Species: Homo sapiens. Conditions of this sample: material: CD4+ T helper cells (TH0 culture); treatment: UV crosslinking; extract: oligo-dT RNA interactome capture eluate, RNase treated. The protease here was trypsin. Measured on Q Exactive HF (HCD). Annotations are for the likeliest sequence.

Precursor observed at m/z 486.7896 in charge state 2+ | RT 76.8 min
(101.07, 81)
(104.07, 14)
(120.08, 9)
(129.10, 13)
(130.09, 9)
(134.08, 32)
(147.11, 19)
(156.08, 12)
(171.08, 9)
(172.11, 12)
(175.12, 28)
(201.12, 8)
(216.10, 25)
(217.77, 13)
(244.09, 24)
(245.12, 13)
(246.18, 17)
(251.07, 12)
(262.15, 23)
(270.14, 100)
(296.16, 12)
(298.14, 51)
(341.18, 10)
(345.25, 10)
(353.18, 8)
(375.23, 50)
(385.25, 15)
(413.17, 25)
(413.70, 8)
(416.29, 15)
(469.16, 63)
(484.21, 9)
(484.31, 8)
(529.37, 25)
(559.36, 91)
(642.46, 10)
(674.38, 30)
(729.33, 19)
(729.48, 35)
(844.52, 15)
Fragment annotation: 101.07 a1, 129.10 y1-H2O, 130.09 y1-NH3, 147.11 y1, 216.10 a2, 244.09 b2, 246.18 y2, 345.25 y3, 385.25 int. SLLA, 416.29 y4, 529.37 y5, 642.46 y6, 844.52 y8
Best candidate: [Carbamidomethyl]-ADSLLAVVK
Assignment confidence: 80%
Close rivals: AD[Carbamidomethyl]SLLAVVK (confidence 5%)
Localization is not certain.
Observed mass: 971.565 Da